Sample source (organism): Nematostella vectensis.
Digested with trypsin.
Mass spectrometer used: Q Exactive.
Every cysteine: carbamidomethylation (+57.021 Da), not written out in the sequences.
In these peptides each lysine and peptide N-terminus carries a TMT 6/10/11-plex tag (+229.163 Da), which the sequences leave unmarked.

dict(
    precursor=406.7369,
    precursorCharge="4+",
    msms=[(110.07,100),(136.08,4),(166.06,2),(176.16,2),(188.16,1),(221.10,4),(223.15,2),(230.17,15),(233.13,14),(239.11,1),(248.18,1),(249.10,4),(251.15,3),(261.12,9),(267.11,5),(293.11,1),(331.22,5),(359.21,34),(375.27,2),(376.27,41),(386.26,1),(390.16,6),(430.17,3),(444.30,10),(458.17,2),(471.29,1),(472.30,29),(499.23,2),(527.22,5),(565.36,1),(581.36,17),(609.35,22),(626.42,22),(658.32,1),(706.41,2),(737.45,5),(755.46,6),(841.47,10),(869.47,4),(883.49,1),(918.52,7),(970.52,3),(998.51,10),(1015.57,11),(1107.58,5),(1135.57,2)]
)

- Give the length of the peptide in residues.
  Peptide length = 9 residues.

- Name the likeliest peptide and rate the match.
  EIHPYEHLK, near certain, 99%

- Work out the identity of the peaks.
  [(110.07, "imm. H"), (136.08, "imm. Y"), (223.15, "int. IH-CO"), (230.17, "cleaved tag"), (233.13, "int. PY-CO"), (239.11, "int. EH-CO"), (249.10, "int. EH-H2O"), (251.15, "int. IH"), (261.12, "int. PY"), (267.11, "int. EH"), (293.11, "int. YE"), (331.22, "a1"), (359.21, "b1"), (376.27, "y1"), (390.16, "int. PYE"), (430.17, "int. YEH"), (444.30, "a2"), (472.30, "b2"), (527.22, "int. HPYE"), (581.36, "a3"), (609.35, "b3"), (626.42, "y3"), (706.41, "b4"), (737.45, "y4-H2O"), (755.46, "y4"), (841.47, "a5"), (869.47, "b5"), (918.52, "y5"), (970.52, "a6"), (998.51, "b6"), (1015.57, "y6"), (1107.58, "a7"), (1135.57, "b7")]

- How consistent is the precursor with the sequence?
  The expected m/z is 406.7369, making the error -0.1 ppm.

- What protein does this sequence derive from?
  Adenylate cyclase type 9 (NEMVEDRAFT_v1g87462, A7RN58), residues 979 to 987.

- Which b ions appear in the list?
  b1, b2, b3, b4, b5, b6 and b7.